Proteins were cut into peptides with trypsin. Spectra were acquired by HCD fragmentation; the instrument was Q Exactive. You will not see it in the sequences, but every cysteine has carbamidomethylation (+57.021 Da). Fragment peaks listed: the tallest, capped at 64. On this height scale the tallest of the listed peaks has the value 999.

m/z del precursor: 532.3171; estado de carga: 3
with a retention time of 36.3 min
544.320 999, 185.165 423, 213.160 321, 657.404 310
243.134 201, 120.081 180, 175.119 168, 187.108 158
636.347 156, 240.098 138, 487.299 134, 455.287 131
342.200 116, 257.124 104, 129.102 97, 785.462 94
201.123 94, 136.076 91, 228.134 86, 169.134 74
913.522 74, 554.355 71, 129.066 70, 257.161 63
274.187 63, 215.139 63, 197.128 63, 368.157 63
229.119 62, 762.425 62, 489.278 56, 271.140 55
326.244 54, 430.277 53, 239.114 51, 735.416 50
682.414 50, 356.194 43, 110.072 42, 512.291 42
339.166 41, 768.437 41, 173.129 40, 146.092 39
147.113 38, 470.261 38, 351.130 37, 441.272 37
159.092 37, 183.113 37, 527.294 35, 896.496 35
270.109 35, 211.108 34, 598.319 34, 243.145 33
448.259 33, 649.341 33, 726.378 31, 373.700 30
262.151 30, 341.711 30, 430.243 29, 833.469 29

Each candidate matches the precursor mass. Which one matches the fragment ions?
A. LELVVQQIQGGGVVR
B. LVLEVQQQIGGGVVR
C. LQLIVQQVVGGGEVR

Choose B, LVLEVQQQIGGGVVR. For the b and y ions, the match counts are 11 for A, 13 for B and 2 for C.

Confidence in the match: 0.99
Peak annotations:
ion	m/z
y1	175.119
a2	185.165
internal EV-CO	201.123
internal EV-H2O	211.108
b2	213.160
internal LE-CO	215.139
internal VQ	228.134
internal EV	229.119
internal LE	243.134
internal QQ	257.124
y2-NH3	257.161
internal GGGV	271.140
y2	274.187
b3	326.244
internal VLE	342.200
internal VQQ	356.194
y4	430.277
internal VLEV	441.272
b4	455.287
internal LEVQ	470.261
y5	487.299
y6-NH3	527.294
y6	544.320
b5	554.355
y7	657.404
b6	682.414
y8-NH3	768.437
y8	785.462
y9-NH3	896.496
y9	913.522